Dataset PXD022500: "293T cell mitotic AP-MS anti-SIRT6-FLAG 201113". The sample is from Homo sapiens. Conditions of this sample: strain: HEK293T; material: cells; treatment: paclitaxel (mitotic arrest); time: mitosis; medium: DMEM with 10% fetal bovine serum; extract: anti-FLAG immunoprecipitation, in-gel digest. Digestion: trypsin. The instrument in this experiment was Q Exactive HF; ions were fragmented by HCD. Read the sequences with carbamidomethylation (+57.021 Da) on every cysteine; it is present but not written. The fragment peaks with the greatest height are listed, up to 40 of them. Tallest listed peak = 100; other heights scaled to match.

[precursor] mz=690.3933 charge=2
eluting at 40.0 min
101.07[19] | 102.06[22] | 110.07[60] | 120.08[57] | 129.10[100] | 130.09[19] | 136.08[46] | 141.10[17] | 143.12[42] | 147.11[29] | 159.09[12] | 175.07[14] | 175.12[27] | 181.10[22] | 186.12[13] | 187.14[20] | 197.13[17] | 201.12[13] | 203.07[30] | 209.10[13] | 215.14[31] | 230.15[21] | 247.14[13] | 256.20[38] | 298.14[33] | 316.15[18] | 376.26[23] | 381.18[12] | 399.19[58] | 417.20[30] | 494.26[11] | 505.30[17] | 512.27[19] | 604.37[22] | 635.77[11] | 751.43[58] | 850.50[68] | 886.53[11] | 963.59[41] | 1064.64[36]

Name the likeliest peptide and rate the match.
DSLTLVFVETKK [0.99]

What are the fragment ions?
129.10 = y1-H2O, 850.50 = y7, 751.43 = y6, 399.19 = b4-H2O, 120.08 = F immonium, 963.59 = y8, 1064.64 = y9, 298.14 = b3-H2O, 215.14 = int. LT, 417.20 = b4, 203.07 = b2, 147.11 = y1, 376.26 = y3, 102.06 = E immonium, 604.37 = y5, 230.15 = int. TK, 187.14 = int. LT-CO, 512.27 = b5-H2O, 130.09 = y1-NH3, 316.15 = b3, 197.13 = int. LT-H2O, 505.30 = y4, 175.07 = a2, 247.14 = int. VF, 201.12 = int. SL

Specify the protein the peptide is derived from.
ATP-dependent RNA helicase DDX3X (DDX3X, O00571), residues 441 to 452; it is shared, with other genes numbering 1.

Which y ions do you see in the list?
y1, y3, y4, y5, y6, y7, y8 and y9.

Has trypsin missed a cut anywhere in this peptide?
1 altogether: after K11.

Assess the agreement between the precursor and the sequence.
Calculation gives m/z 690.3927, hence an error of +0.9 ppm.